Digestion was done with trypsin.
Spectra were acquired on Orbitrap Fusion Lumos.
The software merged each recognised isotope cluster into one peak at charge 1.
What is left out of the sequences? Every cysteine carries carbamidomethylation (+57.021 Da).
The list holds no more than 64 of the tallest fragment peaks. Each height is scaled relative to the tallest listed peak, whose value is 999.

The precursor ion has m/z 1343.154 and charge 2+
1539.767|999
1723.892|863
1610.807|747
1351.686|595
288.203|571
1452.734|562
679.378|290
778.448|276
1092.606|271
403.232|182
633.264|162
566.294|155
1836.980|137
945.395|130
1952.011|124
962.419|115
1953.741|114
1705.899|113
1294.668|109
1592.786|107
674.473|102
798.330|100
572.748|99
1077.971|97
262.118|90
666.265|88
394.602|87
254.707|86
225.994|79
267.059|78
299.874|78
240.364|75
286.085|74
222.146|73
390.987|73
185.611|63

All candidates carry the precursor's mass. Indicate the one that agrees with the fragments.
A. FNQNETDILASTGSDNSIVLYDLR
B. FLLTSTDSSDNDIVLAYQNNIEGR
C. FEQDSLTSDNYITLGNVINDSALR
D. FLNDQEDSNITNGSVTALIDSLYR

Option A. Matched b and y ions stand at 17 for A, 0 for B, 1 for C and 0 for D.

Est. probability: 99%
Peaks accounted for:
mz,ion
262.118,b2
288.203,y2
403.232,y3
566.294,y4
633.264,b5
679.378,y5
778.448,y6
945.395,b8-NH3
962.419,b8
1092.606,y9
1294.668,y11
1351.686,y12
1452.734,y13
1539.767,y14
1592.786,y15-H2O
1610.807,y15
1723.892,y16
1836.980,y17
1952.011,y18